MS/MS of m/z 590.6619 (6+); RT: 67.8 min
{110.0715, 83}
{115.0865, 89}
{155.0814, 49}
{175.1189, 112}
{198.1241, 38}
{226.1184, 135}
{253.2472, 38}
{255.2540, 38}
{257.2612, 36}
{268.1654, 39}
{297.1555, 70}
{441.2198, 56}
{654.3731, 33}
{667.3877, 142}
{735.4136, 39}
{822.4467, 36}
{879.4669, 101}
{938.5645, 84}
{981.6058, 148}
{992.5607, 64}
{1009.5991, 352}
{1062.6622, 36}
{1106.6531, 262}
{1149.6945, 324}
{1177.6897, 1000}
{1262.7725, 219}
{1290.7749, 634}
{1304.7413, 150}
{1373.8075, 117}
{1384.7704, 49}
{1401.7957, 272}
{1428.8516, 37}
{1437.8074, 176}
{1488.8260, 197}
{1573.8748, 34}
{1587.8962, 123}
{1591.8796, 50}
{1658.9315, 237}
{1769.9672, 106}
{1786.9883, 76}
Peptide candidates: {"(+229.16)-GDRLPLGAPALM(+15.99)MSPQAVSPGLVRPDLLHER": "70%", "(+229.16)-GDRLPLGAPALMM(+15.99)SPQAVSPGLVRPDLLHER": "25%"}
From protein: Oil body-associated protein 2A (KIW84_015179, A0A9D5BQ22)
Residues: 162-192
Protein's organism: Pisum sativum
Explained peaks (best match): 1177.69 b10, 1290.77 b11, 1009.60 b8, 1149.69 a10, 1401.80 y12, 1106.65 b9, 1658.93 y15, 1262.77 a11, 1488.83 y13, 1437.81 b12, 1304.74 y11, 981.61 a8, 667.39 y5, 226.12 internal PQ, 1587.90 y14, 1373.81 b12-64, 175.12 y1, 1769.97 y16-17, 879.47 y7, 938.56 b7, 110.07 Imm-H, 1786.99 y16, 297.16 internal PQA, 441.22 y3, 1591.88 b14-64, 155.08 internal PG, 1384.77 y12-17, 268.17 internal PLG, 198.12 internal PQ-28, 654.37 b4-17

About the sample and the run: The sample analysed here came from Lathyrus oleraceus subsp. oleraceus. Experimental condition: material: seed protein isolate. The proteins had been digested by trypsin. Spectrometer: Q Exactive.